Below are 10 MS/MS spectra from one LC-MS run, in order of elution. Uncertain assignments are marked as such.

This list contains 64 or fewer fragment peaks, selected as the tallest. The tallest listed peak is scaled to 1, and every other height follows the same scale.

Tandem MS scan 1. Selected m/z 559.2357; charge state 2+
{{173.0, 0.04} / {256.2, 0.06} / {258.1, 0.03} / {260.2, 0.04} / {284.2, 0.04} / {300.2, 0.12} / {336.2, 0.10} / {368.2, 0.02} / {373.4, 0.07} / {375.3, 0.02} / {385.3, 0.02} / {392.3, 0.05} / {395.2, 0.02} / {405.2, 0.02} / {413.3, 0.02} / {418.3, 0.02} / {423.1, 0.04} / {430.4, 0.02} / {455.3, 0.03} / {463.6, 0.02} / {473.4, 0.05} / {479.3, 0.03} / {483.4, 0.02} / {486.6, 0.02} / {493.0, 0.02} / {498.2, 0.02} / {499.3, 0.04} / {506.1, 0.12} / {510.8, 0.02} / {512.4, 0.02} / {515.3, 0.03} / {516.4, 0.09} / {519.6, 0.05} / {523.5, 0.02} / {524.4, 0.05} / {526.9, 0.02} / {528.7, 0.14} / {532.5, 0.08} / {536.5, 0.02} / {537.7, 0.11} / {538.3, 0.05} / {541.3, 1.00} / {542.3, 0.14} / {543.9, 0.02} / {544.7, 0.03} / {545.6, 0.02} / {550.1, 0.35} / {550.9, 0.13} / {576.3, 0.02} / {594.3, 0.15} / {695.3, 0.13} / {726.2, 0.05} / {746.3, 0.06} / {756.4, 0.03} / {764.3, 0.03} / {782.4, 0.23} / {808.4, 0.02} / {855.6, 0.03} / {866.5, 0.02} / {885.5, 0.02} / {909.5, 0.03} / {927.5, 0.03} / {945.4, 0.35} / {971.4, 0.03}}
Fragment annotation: y4 392.3 | y5 +S 479.3 | y6 +D 594.3 | y7 +T 695.3 | y8 +S 782.4 | y9 +Y 945.4 | b1 +(carb)-E 173.0 | b2 +Y 336.2 | b3 +S 423.1 | b6 +TDS 726.2 | b9 +SAS 971.4 | y6-H2O 576.3 | y8-H2O 764.3 | y9-H2O 927.5 | b3-H2O 405.2 | b4-H2O 506.1 | a3 395.2 | prec-H2O^2 550.1
Best candidate: (carb)-EYSTDSSASK (very likely, 90%)

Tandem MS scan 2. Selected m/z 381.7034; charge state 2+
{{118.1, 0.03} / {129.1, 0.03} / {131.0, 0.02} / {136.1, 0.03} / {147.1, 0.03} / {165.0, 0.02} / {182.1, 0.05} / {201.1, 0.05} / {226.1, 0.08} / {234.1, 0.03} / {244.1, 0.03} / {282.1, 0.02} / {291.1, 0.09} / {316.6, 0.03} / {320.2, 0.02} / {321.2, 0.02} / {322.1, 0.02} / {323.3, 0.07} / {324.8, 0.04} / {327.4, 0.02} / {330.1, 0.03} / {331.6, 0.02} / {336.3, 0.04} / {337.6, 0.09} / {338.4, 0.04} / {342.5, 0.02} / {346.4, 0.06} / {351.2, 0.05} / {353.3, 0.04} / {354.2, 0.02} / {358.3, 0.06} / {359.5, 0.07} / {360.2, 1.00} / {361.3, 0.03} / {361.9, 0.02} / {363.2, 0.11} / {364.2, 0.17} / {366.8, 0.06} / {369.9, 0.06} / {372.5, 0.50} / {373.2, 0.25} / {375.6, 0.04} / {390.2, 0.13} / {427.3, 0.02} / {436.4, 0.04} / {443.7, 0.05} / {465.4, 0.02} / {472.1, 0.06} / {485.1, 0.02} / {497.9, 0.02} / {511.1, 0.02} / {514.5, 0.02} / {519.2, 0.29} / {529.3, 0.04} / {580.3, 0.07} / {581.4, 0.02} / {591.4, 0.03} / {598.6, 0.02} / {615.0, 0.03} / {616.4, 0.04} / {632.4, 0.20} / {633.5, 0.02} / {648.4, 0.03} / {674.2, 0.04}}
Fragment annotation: y1 +K 147.1 | y2 +S 234.1 | y3 +G 291.1 | y4 +V 390.2 | y5 +E 519.2 | y6 +I 632.4 | b1 +(carb)-S 131.0 | b2 +I 244.1 | b5 +EVG 529.3 | y1-H2O 129.1 | b2-H2O 226.1 | prec-H2O^2 372.5 | y6 iso1 633.5
Best candidate: (carb)-SIEVGSK (very likely, 90%)

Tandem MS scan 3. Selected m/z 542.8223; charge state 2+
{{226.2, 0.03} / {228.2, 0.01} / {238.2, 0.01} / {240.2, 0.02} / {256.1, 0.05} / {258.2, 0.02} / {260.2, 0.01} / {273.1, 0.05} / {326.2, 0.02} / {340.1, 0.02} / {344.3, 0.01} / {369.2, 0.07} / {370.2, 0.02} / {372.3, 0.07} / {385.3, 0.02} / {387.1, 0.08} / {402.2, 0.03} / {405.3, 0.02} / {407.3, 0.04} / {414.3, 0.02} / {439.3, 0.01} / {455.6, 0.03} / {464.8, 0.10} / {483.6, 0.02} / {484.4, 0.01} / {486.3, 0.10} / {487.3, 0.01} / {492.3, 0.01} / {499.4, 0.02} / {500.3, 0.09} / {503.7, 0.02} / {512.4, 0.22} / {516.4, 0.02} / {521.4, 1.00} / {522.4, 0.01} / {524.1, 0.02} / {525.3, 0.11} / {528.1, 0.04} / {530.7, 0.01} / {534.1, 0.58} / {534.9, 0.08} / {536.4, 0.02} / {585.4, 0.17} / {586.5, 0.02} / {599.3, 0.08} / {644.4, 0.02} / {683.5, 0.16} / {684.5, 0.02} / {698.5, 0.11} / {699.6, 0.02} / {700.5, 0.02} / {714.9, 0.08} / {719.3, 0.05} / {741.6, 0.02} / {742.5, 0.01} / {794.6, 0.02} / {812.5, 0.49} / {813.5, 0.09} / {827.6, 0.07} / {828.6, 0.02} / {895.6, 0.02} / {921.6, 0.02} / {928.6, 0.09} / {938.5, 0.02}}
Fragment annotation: y3 +PKK 372.3 | y4 +N 486.3 | y5 +V 585.4 | y6 +L 698.5 | y7 +E 827.6 | y7^2 414.3 | y8 +T 928.6 | y8^2 464.8 | b3 +(carb)-LTE 387.1 | b4 +L 500.3 | b5 +V 599.3 | b3-H2O 369.2 | prec-H2O^2 534.1 | b3-H2O iso1 370.2 | y4 iso1 487.3 | y5 iso1 586.5 | y6 iso1 699.6 | y7 iso1 828.6
Best candidate: (carb)-LTELVNPKK (very likely, 90%)

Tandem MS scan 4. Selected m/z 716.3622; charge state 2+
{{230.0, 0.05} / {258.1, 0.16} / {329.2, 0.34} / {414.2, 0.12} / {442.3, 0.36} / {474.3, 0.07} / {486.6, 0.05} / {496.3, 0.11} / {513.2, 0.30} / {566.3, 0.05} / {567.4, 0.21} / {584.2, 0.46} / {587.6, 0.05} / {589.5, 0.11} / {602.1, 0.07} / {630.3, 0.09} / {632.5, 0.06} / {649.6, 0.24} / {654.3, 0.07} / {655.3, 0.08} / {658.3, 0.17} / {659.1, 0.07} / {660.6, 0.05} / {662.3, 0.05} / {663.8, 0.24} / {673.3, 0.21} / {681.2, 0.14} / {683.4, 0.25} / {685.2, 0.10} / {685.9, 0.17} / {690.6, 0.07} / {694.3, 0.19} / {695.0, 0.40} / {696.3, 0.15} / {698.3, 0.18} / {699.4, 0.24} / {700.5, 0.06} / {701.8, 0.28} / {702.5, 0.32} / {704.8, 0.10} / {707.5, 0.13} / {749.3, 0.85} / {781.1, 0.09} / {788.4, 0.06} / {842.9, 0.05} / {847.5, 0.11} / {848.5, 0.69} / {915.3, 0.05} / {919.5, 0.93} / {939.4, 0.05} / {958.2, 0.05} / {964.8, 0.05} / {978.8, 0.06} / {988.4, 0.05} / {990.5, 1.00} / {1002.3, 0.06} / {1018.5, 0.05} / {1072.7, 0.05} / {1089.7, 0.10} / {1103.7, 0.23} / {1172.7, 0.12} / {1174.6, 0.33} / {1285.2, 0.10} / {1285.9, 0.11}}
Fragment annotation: y4 474.3 | y5 +D 589.5 | y6 +C(cam) 749.3 | y7 +V 848.5 | y8 +A 919.5 | y9 +A 990.5 | y10 +I 1103.7 | y11 +A 1174.6 | b2 +(cam)-AE 258.1 | b3 +A 329.2 | b4 +I 442.3 | b5 +A 513.2 | b6 +A 584.2 | b7 +V 683.4 | b11 1172.7 | b6-H2O 566.3 | a2 230.0 | a4 414.2 | prec-H2O^2 707.5
Best candidate: (cam)-AEAIAAVC(cam)DDVLK (likely, 65%); else something else (long shot, 35%)

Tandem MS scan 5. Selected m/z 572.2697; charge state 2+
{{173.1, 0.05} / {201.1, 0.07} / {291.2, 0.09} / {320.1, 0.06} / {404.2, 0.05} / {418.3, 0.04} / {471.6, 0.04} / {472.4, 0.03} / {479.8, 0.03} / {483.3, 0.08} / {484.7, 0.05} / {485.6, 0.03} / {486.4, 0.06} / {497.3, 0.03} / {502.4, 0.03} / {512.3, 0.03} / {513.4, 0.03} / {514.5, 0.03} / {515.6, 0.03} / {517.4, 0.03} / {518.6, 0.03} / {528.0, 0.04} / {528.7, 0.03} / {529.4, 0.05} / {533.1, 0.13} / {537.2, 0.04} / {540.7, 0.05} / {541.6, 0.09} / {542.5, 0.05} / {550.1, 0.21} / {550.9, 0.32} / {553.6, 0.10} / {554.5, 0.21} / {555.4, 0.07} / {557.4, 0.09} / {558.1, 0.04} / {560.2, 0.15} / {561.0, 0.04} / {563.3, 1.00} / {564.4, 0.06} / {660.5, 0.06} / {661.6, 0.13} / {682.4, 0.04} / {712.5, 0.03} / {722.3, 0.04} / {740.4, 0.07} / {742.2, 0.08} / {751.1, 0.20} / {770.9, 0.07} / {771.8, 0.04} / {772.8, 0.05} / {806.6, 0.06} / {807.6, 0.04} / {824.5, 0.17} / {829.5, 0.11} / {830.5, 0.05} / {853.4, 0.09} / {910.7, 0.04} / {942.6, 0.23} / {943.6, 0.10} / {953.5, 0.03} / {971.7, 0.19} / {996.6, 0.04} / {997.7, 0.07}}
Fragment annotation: y3 +GSK 291.2 | y5 +EI 533.1 | y6 +Q 661.6 | y7 +Y 824.5 | y8 +F 971.7 | b1 +(carb)-E 173.1 | b2 +F 320.1 | b3 +Y 483.3 | b5 +QE 740.4 | b6 +I 853.4 | b8 +GS 997.7 | y8-H2O 953.5 | b5-H2O 722.3 | prec-H2O^2 563.3
Best candidate: (carb)-EFYQEIGSK (very likely, 90%)

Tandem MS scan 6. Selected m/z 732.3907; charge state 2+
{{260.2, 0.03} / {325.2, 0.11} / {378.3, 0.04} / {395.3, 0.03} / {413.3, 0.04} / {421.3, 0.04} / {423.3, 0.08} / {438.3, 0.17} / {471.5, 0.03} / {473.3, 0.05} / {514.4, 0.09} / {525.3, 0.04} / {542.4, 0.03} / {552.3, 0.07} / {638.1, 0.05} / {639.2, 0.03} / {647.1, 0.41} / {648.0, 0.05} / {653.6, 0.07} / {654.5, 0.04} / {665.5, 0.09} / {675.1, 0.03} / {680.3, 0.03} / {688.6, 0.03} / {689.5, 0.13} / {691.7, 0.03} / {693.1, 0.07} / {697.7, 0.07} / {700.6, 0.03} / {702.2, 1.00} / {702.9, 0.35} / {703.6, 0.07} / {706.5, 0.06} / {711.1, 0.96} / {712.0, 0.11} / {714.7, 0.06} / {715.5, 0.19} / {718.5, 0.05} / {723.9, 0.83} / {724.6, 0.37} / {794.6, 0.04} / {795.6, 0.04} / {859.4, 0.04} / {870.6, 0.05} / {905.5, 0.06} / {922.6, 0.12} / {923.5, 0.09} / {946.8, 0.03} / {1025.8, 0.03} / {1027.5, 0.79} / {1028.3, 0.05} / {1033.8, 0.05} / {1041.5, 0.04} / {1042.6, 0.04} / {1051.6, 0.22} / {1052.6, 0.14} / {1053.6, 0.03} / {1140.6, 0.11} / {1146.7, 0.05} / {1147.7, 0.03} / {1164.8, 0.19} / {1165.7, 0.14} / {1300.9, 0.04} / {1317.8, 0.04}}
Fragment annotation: y2 +LK 260.2 | y3 +Y 423.3 | y4 +E 552.3 | y5 +L 665.5 | y6 +E 794.6 | y7 +Q 922.6 | y8 +E 1051.6 | y9 +L 1164.8 | y10^2 +K 647.1 | b3 +(carb)-QKL 413.3 | b4 +E 542.4 | b8 1041.5 | b10 +YL 1317.8 | y7-NH3 905.5 | y9-H2O 1146.7 | b3-H2O 395.3 | b4-NH3 525.3 | a4 514.4 | prec-H2O^2 723.9 | y7 iso1 923.5 | y8 iso1 1052.6 | y9 iso1 1165.7
Best candidate: (carb)-QKLEQELEYLK (very likely, 85%); else something else (long shot, 15%)

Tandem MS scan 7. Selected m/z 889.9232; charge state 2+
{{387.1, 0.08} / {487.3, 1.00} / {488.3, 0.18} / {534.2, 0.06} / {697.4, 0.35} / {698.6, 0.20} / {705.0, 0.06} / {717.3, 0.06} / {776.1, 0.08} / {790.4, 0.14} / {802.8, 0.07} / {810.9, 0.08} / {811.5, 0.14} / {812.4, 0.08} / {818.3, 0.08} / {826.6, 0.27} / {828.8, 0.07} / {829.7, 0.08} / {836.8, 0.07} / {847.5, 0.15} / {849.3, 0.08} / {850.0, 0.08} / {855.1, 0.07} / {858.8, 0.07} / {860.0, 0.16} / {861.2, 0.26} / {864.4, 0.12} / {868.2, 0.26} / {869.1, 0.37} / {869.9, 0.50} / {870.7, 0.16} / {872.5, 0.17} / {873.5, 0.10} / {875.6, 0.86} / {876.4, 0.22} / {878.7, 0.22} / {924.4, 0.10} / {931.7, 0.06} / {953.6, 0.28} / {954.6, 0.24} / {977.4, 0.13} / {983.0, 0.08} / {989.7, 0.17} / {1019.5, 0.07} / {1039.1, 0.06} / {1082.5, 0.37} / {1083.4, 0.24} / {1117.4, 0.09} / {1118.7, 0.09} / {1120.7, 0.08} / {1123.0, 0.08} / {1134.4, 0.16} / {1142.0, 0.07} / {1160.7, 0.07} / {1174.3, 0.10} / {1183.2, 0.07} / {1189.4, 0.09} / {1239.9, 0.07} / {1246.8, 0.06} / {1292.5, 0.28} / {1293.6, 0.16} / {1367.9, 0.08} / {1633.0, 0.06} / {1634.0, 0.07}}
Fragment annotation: y4 487.3 | y6 +PI 697.4 | y7 +E 826.6 | y8 +Y 989.7 | y9 +Q 1117.4 | y13^2 810.9 | b3 +(carb)-DVE 387.1 | b4 +F 534.2 | b6 +QQ 790.4 | b7 +Y 953.6 | b8 +E 1082.5 | b10 +PI 1292.5 | b13 +PGW 1633.0 | y4 iso1 488.3 | b8 iso1 1083.4 | b10 iso1 1293.6 | b13 iso1 1634.0
Best candidate: (carb)-DVEFQQYEPIPGWK (very likely, 90%)

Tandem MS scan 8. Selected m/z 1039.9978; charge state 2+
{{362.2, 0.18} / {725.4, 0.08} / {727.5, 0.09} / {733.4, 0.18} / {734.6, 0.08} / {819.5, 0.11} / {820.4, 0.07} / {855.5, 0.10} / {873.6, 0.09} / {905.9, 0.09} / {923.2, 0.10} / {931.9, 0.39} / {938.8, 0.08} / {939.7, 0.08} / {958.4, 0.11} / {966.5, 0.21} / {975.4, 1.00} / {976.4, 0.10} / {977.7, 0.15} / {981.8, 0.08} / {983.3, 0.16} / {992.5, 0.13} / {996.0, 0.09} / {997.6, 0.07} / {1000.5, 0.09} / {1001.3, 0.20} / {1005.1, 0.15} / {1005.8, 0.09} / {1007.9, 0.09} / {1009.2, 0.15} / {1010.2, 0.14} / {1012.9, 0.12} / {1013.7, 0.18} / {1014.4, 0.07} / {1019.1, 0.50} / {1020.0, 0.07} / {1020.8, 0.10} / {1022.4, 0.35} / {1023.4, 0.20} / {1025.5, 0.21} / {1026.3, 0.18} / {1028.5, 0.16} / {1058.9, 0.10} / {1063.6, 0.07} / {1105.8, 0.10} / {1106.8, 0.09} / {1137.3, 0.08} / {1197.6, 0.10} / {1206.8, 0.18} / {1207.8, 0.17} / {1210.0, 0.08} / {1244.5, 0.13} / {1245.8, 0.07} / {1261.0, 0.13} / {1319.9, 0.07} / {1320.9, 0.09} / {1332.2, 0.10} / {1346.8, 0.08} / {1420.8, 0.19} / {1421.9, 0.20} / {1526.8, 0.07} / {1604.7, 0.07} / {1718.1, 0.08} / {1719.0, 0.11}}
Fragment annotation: y3 +SQK 362.2 | y6 +EEI 733.4 | y8 +MI 977.7 | y9 +Q 1105.8 | y10 +T 1206.8 | y11 +L 1319.9 | y12 +T 1420.8 | y16^2 931.9 | y17^2 +S 975.4 | b8 873.6 | b12 1346.8 | b14 +EE 1604.7 | b8-H2O 855.5 | y6 iso1 734.6 | y9 iso1 1106.8 | y12 iso1 1421.9
Best candidate: (carb)-SSPNTETLTQMIEEISQK (likely, 80%); else something else (long shot, 20%)

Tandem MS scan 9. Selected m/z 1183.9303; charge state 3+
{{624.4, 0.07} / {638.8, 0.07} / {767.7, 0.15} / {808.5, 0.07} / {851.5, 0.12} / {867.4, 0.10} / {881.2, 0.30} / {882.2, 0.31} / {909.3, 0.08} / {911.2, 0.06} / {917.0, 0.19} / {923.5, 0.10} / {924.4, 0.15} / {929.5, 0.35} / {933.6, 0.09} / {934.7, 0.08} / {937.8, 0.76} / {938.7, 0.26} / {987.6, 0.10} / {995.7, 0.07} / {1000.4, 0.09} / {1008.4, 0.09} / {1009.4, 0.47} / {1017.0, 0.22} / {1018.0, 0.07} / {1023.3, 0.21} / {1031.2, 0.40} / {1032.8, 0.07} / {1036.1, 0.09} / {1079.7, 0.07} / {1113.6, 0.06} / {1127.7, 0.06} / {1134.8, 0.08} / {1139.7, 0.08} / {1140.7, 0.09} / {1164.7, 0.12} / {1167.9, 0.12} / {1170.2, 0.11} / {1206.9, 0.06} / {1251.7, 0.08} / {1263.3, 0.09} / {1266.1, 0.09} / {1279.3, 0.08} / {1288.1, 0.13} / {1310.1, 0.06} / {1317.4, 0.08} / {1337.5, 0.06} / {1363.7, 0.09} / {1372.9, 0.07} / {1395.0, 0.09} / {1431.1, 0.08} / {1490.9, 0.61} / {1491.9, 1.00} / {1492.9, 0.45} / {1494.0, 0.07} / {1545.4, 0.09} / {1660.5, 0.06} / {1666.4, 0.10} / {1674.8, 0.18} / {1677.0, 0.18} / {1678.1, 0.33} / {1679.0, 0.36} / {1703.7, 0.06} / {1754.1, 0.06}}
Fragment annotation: y8 933.6 | y9 +V 1032.8 | y13 1490.9 | y14 +W 1677.0 | b7 808.5 | b10 +AFI 1139.7 | b11^2 +H 638.8 | b13^2 +QE 767.7 | b15^2 +LN 881.2 | b16^2 +I 937.8 | b9-H2O 1008.4 | b19-H2O^2 1134.8 | a8 851.5 | y17^2 or b9-NH3 1009.4
Best candidate: (carb)-EAEQHGIAFIHQELNIWPEMTVLENLFIGK (long shot, 25%); else something else (likely, 75%)

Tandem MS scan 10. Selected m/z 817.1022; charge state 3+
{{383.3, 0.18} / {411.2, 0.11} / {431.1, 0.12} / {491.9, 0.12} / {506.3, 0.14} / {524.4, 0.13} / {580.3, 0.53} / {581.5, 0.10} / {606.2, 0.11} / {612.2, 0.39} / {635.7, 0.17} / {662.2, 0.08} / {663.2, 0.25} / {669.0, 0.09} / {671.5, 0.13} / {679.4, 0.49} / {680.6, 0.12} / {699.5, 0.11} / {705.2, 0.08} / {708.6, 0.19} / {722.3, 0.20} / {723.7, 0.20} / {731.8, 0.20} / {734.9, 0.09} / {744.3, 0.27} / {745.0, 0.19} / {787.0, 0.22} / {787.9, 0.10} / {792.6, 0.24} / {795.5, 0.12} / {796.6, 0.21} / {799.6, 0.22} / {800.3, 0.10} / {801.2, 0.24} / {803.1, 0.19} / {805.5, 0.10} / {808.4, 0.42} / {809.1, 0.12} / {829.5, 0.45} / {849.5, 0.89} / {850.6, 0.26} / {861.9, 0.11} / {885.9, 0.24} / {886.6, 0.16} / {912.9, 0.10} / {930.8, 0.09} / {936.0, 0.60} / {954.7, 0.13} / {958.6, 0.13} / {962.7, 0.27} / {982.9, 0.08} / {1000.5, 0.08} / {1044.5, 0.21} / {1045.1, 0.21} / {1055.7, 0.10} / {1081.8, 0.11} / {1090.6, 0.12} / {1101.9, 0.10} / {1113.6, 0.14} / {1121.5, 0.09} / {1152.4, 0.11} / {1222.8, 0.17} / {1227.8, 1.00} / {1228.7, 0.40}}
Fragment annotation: y5 580.3 | y6 +V 679.4 | y7 +I 792.6 | y8 +G 849.5 | y9 +L 962.7 | y11 +PY 1222.8 | y11^2 612.2 | y12^2 +N 669.0 | y19^2 1090.6 | b8 1000.5 | b9 +L 1113.6 | b10 +N 1227.8 | b11^2 +P 663.2 | b13^2 +YL 801.2 | b14^2 +G 829.5 | b15^2 +I 885.9 | b16^2 +V 936.0 | b19^2 +FAN 1101.9 | b20^2 +T 1152.4 | y5 iso1 581.5 | y6 iso1 680.6 | y8 iso1 850.6 | b10 iso1 1228.7
Best candidate: (carb)-LLFDIMSHLNPYLGIVFANTK (likely, 70%); else something else (long shot, 30%)

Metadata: The sample was sourced from Bacillus subtilis subsp. subtilis str. 168. The sample: strain: 168 trp+; material: cells; extract: Lys-C digest; method: LTQ Orbitrap Elite, CID. Precursors were fragmented using CID. Fragment m/z values are accurate only to about 0.5.